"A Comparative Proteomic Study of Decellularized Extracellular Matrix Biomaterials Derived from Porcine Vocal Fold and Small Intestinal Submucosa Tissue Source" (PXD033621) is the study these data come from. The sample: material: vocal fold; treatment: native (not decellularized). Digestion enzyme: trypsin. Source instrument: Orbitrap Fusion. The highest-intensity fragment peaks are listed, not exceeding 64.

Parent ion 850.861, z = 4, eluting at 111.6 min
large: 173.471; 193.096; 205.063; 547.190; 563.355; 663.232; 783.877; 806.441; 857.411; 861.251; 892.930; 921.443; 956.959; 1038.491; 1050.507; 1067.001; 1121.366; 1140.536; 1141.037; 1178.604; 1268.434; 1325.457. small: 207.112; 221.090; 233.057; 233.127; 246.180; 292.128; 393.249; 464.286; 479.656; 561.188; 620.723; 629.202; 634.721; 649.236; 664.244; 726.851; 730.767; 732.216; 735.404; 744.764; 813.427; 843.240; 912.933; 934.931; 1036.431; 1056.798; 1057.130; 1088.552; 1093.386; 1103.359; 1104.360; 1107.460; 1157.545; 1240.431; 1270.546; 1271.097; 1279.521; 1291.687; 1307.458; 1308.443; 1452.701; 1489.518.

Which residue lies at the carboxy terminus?
Residue: lysine (K).

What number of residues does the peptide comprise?
It has 30 residues.

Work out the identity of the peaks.
246.180 y2, 393.249 y3, 464.286 y4, 563.355 y5, 735.404 y7, 806.441 y8, 1050.507 y10, 1178.604 y11, 1291.687 y12, 1452.701 y13, 726.851 y13 2+, 783.877 y14 2+, 857.411 y15 2+, 892.930 y16 2+, 921.443 y17 2+, 956.959 y18 2+, 1038.491 y19 2+, 1067.001 y20 2+, 1140.536 y21 2+, 1056.798 y28 3+, 233.057 b2, 861.251 b7, 479.656 b8 2+, 1121.366 b9, 561.188 b9 2+, 1268.434 b10, 634.721 b10 2+, 1325.457 b11, 663.232 b11 2+, 744.764 b12 2+, 912.933 y17-NH3 2+, 843.240 b7-H2O, 1103.359 b9-H2O, 205.063 a2, 193.096 int(GY-CO), 221.090 int(GY), 292.128 int(GYA), 1057.130 y28 3+ M+1, 1104.360 b9-H2O M+1, 1141.037 y21 2+ M+1

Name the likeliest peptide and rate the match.
C[+58.0055]AC[+58.0055]SNHEPYFGYAGAFNC[+58.0055]LKEDAGDVAFVK [confident, 99%]

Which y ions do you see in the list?
y2, y3, y4, y5, y7, y8, y10, y11, y12, y13, y14, y15, y16, y17, y18, y19, y20, y21 and y28.

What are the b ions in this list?
b2, b7, b8, b9, b10, b11 and b12.